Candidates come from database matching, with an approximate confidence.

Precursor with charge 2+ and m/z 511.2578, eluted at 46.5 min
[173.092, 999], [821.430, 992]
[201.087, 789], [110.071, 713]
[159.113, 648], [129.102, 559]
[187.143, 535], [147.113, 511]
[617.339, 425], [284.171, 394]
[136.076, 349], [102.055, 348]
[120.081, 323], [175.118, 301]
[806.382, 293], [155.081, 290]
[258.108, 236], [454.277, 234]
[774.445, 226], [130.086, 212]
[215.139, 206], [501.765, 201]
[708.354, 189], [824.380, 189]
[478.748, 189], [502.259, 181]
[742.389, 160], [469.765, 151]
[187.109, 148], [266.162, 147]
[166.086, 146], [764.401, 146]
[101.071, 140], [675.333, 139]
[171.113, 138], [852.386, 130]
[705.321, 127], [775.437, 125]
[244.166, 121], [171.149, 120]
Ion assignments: {"173.092": "a2", "821.430": "y7", "201.087": "b2", "110.071": "Imm-H", "129.102": "y1-H2O", "147.113": "y1", "617.339": "y5", "284.171": "y2", "136.076": "Imm-Y", "102.055": "Imm-E", "120.081": "Imm-F", "258.108": "b3", "454.277": "y4", "130.086": "y1-NH3", "266.162": "y2-H2O", "764.401": "y6", "171.113": "internal AV"}
Candidate sequences:
1. AEGFYAVHK (very strong, 99%)
Chemical formula: C48H68N12O13 | Error: -1.8 ppm | Matched intensity: 60% | Cleavages seen: 6 of 8 | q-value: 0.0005 | Neutral mass: 1020.501 Da | Termini: one end was not made by the enzyme | Order not fixed by the main ion series: A1-E2, A6-V7

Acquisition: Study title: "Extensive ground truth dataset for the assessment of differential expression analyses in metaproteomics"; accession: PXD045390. Digestion: trypsin. Spectra were recorded on Orbitrap Exploris 480 using HCD fragmentation.